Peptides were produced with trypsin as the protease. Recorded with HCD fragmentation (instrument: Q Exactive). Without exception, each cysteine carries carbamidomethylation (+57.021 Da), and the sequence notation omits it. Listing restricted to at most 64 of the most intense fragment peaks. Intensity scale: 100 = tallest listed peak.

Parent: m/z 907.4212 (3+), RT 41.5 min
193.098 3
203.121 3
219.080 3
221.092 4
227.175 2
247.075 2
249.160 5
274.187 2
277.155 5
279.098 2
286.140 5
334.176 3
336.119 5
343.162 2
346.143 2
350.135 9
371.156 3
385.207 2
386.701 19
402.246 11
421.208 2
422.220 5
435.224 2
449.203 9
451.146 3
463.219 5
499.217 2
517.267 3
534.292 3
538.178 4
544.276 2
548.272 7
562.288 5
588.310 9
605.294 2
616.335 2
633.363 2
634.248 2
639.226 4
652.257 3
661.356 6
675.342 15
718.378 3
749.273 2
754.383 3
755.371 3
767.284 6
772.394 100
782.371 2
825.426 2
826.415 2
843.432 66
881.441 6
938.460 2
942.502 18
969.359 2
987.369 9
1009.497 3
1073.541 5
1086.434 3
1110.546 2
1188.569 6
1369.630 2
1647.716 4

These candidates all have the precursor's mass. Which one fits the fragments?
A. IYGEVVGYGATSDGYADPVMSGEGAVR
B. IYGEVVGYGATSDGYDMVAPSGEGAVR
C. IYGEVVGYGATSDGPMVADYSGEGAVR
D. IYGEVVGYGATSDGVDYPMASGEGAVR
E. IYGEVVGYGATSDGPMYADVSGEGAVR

IYGEVVGYGATSDGYDMVAPSGEGAVR, option B.

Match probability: 0.99
Fragment annotation: y2 at 274.19 | y4 at 402.25 | y6 at 588.31 | y7 at 675.34 | y8 at 772.39 | y8²⁺ at 386.70 | y9 at 843.43 | y9²⁺ at 422.22 | y10 at 942.50 | y11 at 1073.54 | y12 at 1188.57 | b2 at 277.16 | b3 at 334.18 | b4 at 463.22 | b5 at 562.29 | b6 at 661.36 | b7 at 718.38 | b8 at 881.44 | b9 at 938.46 | b10 at 1009.50 | b11 at 1110.55 | b14 at 1369.63 | b16 at 1647.72 | y8-H2O at 754.38 | y8-NH3 at 755.37 | y9-H2O at 825.43 | b5-H2O at 544.28 | a2 at 249.16 | a4 at 435.22 | a5 at 534.29 | a6 at 633.36 | YG-CO internal at 193.10 | DM-CO internal at 219.08 | YG internal at 221.09 | DM internal at 247.08 | YD internal at 279.10 | GEV internal at 286.14 | DGY internal at 336.12 | DMV internal at 346.14 | YGE internal at 350.14 | PSGE internal at 371.16 | GEVV internal at 385.21 | YGEV internal at 449.20 | DGYD internal at 451.15 | PSGEGA internal at 499.22